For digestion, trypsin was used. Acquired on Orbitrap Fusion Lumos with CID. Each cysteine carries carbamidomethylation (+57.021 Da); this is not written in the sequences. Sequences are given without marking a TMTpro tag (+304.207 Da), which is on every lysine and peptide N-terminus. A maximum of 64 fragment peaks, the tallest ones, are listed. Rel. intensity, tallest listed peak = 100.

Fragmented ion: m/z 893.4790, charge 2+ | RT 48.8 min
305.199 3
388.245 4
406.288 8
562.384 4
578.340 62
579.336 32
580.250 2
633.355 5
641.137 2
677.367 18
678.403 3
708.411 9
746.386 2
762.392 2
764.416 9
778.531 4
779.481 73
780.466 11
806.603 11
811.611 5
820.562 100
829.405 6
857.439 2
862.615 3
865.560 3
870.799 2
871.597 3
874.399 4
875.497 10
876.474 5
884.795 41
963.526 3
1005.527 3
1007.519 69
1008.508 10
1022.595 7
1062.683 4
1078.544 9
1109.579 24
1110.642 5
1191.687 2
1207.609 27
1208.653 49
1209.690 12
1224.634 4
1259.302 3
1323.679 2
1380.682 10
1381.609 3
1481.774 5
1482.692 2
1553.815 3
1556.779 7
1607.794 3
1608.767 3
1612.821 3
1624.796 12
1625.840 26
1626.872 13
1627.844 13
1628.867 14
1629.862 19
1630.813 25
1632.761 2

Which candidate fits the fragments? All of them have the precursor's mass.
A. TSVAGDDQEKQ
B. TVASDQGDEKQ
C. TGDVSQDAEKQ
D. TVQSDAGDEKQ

It's C: TGDVSQDAEKQ.

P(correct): 99%
Peaks accounted for:
ion	m/z
y3	708.411
y4	779.481
y7	1109.579
y8	1208.653
y9	1323.679
y10	1380.682
b4	677.367
b5	764.416
b7	1007.519
b8	1078.544
b9	1207.609
y5-H2O	876.474
y6-NH3	1005.527
b5-H2O	746.386
b7 iso1	1008.508